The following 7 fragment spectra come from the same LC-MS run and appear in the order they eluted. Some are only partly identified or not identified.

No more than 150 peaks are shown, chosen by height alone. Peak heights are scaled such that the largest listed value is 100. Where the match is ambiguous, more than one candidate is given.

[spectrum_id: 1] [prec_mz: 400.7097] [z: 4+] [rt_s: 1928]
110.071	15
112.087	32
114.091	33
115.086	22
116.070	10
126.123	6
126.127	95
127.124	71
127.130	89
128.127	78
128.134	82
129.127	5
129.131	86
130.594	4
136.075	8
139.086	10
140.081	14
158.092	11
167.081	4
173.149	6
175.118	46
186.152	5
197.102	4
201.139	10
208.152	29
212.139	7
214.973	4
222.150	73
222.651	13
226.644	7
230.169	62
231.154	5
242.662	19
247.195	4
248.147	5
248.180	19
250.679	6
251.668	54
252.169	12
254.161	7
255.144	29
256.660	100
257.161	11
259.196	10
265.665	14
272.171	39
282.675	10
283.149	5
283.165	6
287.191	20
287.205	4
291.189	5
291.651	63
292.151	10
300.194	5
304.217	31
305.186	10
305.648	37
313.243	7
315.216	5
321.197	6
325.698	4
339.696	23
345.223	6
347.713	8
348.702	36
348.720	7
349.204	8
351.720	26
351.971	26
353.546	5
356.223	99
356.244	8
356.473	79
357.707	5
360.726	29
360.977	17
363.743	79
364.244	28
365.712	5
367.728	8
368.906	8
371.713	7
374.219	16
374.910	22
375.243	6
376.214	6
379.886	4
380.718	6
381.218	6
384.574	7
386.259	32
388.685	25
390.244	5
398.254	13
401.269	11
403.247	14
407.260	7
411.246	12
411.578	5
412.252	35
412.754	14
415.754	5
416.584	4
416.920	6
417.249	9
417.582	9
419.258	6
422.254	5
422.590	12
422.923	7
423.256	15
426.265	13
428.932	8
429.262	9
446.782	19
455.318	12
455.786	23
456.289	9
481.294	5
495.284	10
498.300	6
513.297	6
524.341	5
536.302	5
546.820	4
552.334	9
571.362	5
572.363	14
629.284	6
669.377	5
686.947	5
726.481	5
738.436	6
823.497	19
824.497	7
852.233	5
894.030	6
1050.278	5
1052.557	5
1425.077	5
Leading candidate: [TMT6plex]-GRS[Phospho]PS[Phospho]PK[TMT6plex]PR
Probability: 99%
Elemental formula: C57[13C]8H114N18[15N]2O22P2 | Theoretical neutral mass: 1598.8101 Da | Precursor error: -0.2 ppm | Cleavages seen: 7 of 8 | Protein's organism: Homo sapiens
What each peak is: Imm-R-NH3 (112.09); tag reporter (126.12); tag reporter (126.13); tag reporter (127.12); tag reporter (127.13); tag reporter (128.13); tag reporter (128.13); tag reporter (129.13); tag reporter (129.13); y1-NH3 (158.09); y1 (175.12); b2++ (222.15); b2++ isotope (222.65); cleaved tag (230.17); y2-H2O (254.16); y2-NH3 (255.14); b3-H3PO4++ (256.66); b3-H3PO4++ isotope (257.16); a1 (259.20); y2 (272.17); b1 (287.19); b4-H3PO4++ (305.19); b3++ (305.65); y3++ (315.22); y4++ (363.74); y4++ isotope (364.24); prec-H3PO4++++ (376.21); b5-H3PO4++ (388.69); y5-H3PO4++ (398.25); b2-NH3 (426.27); y6-H3PO4++ (446.78); y4 (726.48)

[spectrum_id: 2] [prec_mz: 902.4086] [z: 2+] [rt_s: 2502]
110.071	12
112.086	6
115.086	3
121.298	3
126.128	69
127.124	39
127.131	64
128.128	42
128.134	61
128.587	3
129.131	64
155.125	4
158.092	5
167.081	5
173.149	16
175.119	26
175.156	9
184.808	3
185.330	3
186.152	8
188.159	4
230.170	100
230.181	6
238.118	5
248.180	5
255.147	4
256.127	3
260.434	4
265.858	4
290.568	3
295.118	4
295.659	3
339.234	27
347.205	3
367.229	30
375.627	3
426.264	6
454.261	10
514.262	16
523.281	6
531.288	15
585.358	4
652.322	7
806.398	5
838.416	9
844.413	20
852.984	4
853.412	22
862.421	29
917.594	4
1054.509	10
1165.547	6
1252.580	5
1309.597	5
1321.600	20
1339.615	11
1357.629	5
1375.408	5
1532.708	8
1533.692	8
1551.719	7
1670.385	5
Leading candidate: [TMT6plex]-HSS[Phospho]ETFSSTPSATR
Probability: 95%
Elemental formula: C69[13C]4H116N20[15N]O30P | Theoretical neutral mass: 1802.8039 Da | Precursor error: -0.7 ppm | Cleavages seen: 7 of 13 | Protein's organism: Homo sapiens
What each peak is: Imm-H (110.07); Imm-R-NH3 (112.09); tag reporter (126.13); tag reporter (127.12); tag reporter (127.13); tag reporter (128.13); tag reporter (128.13); tag reporter (129.13); y1-NH3 (158.09); y1 (175.12); cleaved tag (230.17); int(PSA-H2O) (238.12); int(PSA) (256.13); a1 (339.23); y3 (347.21); b1 (367.23); a2 (426.26); b2 (454.26); y5-NH3 (514.26); b3-H3PO4 (523.28); y5 (531.29); b4-H3PO4 (652.32); y8 (806.40); prec-H3PO4++ (853.41); y10 (1054.51); y11-H2O (1165.55); y12-H3PO4 (1252.58); y13-H3PO4 (1339.62)

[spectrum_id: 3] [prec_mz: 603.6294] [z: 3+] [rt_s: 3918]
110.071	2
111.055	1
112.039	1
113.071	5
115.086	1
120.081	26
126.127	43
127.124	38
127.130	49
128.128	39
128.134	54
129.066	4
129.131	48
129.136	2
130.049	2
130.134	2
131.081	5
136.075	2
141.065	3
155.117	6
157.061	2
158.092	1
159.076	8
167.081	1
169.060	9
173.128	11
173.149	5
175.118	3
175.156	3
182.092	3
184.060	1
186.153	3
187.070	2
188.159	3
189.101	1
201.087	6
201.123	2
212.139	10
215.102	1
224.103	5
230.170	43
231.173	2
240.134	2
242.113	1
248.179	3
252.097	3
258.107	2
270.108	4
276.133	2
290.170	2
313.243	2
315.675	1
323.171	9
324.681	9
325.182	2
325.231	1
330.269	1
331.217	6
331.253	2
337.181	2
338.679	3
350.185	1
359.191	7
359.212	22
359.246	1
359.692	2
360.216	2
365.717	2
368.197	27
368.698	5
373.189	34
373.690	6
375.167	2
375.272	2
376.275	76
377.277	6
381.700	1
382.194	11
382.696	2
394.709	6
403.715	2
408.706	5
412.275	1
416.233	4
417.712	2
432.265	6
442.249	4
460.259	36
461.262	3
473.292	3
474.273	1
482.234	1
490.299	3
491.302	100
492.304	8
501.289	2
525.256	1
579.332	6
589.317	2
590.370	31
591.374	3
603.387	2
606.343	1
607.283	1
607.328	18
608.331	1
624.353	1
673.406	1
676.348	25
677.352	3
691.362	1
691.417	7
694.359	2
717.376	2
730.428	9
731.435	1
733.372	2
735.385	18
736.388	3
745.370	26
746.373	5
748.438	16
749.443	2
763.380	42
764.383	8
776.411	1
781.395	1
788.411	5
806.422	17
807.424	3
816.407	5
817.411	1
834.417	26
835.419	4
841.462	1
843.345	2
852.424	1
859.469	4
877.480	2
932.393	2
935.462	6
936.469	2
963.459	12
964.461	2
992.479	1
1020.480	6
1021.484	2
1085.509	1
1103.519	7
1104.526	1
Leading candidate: [TMT6plex]-ETFSS[Phospho]AEGTVDK[TMT6plex]
Probability: 55%
Other possibilities: [TMT6plex]-ETFS[Phospho]SAEGTVDK[TMT6plex] (45%)
The doubt is over which residue is modified.
Protein's organism: Homo sapiens
What each peak is for the first candidate: Imm-F (120.08); tag reporter (126.13); tag reporter (127.12); tag reporter (127.13); tag reporter (128.13); tag reporter (128.13); tag reporter (129.13); tag reporter (129.14); tag reporter (130.13); int(GT-CO) (131.08); int(GT-H2O) (141.07); int(GT) (159.08); int(EG-H2O) (169.06); int(TV-CO) (173.13); int(EG) (187.07); int(AE) (201.09); int(TV) (201.12); int(VD) (215.10); cleaved tag (230.17); cleaved tag isotope (231.17); int(AEG) (258.11); a1 (331.22); b1 (359.21); y1-NH3 (359.25); b1 isotope (360.22); y5-H2O++ (365.72); y1 (376.28); y1 isotope (377.28); a2 (432.27); b2-H2O (442.25); b2 (460.26); b2 isotope (461.26); y2-H2O (473.29); y2-NH3 (474.27); y2 (491.30); y2 isotope (492.30); a3 (579.33); b3-H2O (589.32); y3 (590.37); y3 isotope (591.37); b3 (607.33); b3 isotope (608.33); y4-H2O (673.41); b4-H2O (676.35); b4-H2O isotope (677.35); y4 (691.42); b4 (694.36); y5-H2O (730.43); y5-H2O isotope (731.44); y5 (748.44); y5 isotope (749.44); b5-H3PO4 (763.38); b5-H3PO4 isotope (764.38); b6-H3PO4 (834.42); b6-H3PO4 isotope (835.42); b5-H2O (843.35); y6-H2O (859.47); y6 (877.48); b6 (932.39); b7-H3PO4 (963.46); b7-H3PO4 isotope (964.46); b8-H3PO4 (1020.48); b8-H3PO4 isotope (1021.48)

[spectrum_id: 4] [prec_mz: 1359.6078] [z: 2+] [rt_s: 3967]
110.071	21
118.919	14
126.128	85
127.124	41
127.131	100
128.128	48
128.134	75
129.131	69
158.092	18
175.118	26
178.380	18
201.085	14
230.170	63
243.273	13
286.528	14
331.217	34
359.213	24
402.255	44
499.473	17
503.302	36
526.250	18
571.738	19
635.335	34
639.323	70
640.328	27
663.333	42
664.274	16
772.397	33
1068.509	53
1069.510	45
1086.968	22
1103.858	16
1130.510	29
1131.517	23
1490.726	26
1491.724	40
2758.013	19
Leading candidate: [TMT6plex]-TATC[Carbamidomethyl]HSSSS[Phospho]PPIDAASAEPYGFR
Probability: 75%
Other possibilities: [TMT6plex]-TATC[Carbamidomethyl]HS[Phospho]SSSPPIDAASAEPYGFR (5%); [TMT6plex]-TATC[Carbamidomethyl]HSS[Phospho]SSPPIDAASAEPYGFR (5%); something else (15%)
The doubt is over which residue is modified.
Protein's organism: Homo sapiens
What each peak is for the first candidate: Imm-H (110.07); tag reporter (126.13); tag reporter (127.12); tag reporter (127.13); tag reporter (128.13); tag reporter (128.13); tag reporter (129.13); y1-NH3 (158.09); y1 (175.12); int(AE) (201.09); cleaved tag (230.17); b1 (331.22); b2 (402.26); b3 (503.30); a4 (635.34); y5 (639.32); y5 isotope (640.33); b4 (663.33); y10 (1068.51); y10 isotope (1069.51); b9-H3PO4 (1130.51); b9-H3PO4 isotope (1131.52); y14 (1490.73); y14 isotope (1491.72)

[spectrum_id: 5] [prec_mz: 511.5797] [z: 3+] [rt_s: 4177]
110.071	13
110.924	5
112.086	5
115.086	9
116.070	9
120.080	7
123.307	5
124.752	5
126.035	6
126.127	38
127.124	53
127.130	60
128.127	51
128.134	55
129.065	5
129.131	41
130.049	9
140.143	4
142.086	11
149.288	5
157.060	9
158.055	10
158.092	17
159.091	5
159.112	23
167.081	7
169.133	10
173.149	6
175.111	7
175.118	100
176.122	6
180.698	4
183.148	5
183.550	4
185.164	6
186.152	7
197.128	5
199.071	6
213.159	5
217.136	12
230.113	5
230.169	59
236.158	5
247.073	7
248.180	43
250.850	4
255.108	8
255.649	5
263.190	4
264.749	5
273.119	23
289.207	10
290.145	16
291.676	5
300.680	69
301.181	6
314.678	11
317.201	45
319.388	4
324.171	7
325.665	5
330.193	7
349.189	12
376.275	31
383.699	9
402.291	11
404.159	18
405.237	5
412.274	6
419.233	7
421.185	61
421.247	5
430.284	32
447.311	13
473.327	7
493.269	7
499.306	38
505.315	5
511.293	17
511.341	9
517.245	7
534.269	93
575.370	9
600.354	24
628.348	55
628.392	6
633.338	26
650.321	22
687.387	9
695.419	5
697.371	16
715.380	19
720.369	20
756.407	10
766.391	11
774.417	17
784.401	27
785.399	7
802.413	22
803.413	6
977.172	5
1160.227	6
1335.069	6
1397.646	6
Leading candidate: [TMT6plex]-SLS[Phospho]ESSVIMDR
Probability: 95%
Elemental formula: C57[13C]4H107N15[15N]O25PS | Theoretical neutral mass: 1531.7156 Da | Precursor error: +1.1 ppm | Cleavages seen: 8 of 10 | Protein's organism: Homo sapiens
What each peak is: Imm-R-NH3 (112.09); tag reporter (126.13); tag reporter (127.12); tag reporter (127.13); tag reporter (128.13); tag reporter (128.13); tag reporter (129.13); y1-NH3 (158.09); y1 (175.12); y1 isotope (176.12); int(VI-CO) (185.16); int(VI) (213.16); cleaved tag (230.17); int(MD) (247.07); y2-NH3 (273.12); a1 (289.21); y2 (290.15); b1 (317.20); a2 (402.29); y3-NH3 (404.16); b2-H2O (412.27); y3 (421.19); b2 (430.28); b3-H3PO4 (499.31); y4-NH3 (517.25); y4 (534.27); b4-H3PO4 (628.35); y5 (633.34); b5-H3PO4 (715.38); y6 (720.37); b6-H3PO4 (802.41); b6-H3PO4 isotope (803.41)

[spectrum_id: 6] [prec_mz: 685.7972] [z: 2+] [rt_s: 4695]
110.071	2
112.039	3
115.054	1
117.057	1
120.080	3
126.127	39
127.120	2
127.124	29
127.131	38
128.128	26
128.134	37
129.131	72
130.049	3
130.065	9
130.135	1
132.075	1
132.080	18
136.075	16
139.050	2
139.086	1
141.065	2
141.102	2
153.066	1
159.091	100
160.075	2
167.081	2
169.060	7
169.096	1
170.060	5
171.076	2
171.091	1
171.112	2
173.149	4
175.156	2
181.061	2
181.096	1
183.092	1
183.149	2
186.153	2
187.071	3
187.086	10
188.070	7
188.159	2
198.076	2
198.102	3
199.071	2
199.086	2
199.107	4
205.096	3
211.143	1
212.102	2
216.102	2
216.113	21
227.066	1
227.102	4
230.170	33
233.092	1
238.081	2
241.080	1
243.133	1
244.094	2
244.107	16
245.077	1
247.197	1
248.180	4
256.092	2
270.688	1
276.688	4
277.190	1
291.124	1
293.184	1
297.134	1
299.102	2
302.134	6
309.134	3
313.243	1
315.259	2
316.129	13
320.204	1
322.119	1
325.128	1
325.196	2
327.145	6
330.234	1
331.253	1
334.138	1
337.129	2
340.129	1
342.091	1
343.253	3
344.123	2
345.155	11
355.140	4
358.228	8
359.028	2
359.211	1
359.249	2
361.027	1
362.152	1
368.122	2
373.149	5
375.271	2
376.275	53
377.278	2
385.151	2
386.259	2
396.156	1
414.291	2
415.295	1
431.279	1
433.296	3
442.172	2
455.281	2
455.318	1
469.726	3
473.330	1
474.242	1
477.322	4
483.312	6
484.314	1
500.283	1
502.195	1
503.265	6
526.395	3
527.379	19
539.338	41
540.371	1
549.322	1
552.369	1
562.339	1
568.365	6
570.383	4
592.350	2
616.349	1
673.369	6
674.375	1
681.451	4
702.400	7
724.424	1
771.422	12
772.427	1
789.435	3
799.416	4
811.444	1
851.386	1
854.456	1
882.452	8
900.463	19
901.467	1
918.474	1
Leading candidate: [Acetyl]-SGWES[Phospho]YYK[TMT6plex]
Probability: 98%
Elemental formula: C58[13C]4H85N11[15N]O21P | Theoretical neutral mass: 1369.5794 Da | Precursor error: +0.3 ppm | Cleavages seen: 6 of 7 | Protein's organism: Homo sapiens
What each peak is: tag reporter (126.13); tag reporter (127.12); tag reporter (127.12); tag reporter (127.13); tag reporter (128.13); tag reporter (128.13); tag reporter (129.13); tag reporter (130.14); Imm-Y (136.08); Imm-W (159.09); b2-H2O (169.06); b2 (187.07); int(GW-CO) (216.11); cleaved tag (230.17); int(GW) (244.11); int(WE) (316.13); a3 (345.16); b3-H2O (355.14); y1-NH3 (359.25); b3 (373.15); y1 (376.28); y1 isotope (377.28); b4 (502.20); y2 (539.34); y3 (702.40); y4-H3PO4 (771.42); y4-H3PO4 isotope (772.43); y4-H2O (851.39); y5-H3PO4 (900.46); y5-H3PO4 isotope (901.47)

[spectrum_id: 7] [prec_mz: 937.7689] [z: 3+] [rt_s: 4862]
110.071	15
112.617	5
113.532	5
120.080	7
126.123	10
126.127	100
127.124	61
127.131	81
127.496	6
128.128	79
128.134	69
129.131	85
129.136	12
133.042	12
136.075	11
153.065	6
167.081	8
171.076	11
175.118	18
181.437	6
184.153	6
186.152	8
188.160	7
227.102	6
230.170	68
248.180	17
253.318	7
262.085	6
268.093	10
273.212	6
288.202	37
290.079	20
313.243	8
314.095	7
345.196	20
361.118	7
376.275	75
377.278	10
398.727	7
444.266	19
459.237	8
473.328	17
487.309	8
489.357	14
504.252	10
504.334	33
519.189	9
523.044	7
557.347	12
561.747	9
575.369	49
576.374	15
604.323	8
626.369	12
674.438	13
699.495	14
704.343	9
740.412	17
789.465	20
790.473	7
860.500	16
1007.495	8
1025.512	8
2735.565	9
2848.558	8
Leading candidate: [TMT6plex]-DVIS[Phospho]NTS[Phospho]DVIGTC[Carbamidomethyl]EAADVAQK[TMT6plex]
Probability: 45%
Other possibilities: [TMT6plex]-DVIS[Phospho]NT[Phospho]SDVIGTC[Carbamidomethyl]EAADVAQK[TMT6plex] (25%); [TMT6plex]-DVIS[Phospho]NTSDVIGT[Phospho]C[Carbamidomethyl]EAADVAQK[TMT6plex] (10%); [TMT6plex]-DVISNT[Phospho]S[Phospho]DVIGTC[Carbamidomethyl]EAADVAQK[TMT6plex] (10%)
The doubt is over which residue is modified.
Protein's organism: Homo sapiens
What each peak is for the first candidate: tag reporter (126.12); tag reporter (126.13); tag reporter (127.12); tag reporter (127.13); tag reporter (128.13); tag reporter (128.13); tag reporter (129.13); tag reporter (129.14); Imm-C(cam) (133.04); cleaved tag (230.17); b1 (345.20); int(C[Carbamidomethyl]EA) (361.12); y1 (376.28); y1 isotope (377.28); b2 (444.27); y2-NH3 (487.31); y2 (504.33); b3 (557.35); y3 (575.37); y3 isotope (576.37); b4-H3PO4 (626.37); y4 (674.44); b5-H3PO4 (740.41); y5 (789.47); y5 isotope (790.47); y6 (860.50)

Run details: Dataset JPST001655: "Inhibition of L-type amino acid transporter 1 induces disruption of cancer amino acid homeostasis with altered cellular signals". Material from Homo sapiens was analysed. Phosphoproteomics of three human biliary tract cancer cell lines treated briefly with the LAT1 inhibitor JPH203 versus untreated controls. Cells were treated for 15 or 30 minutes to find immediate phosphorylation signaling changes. Digestion: trypsin. The mass spectrometer used for acquisition was Q Exactive.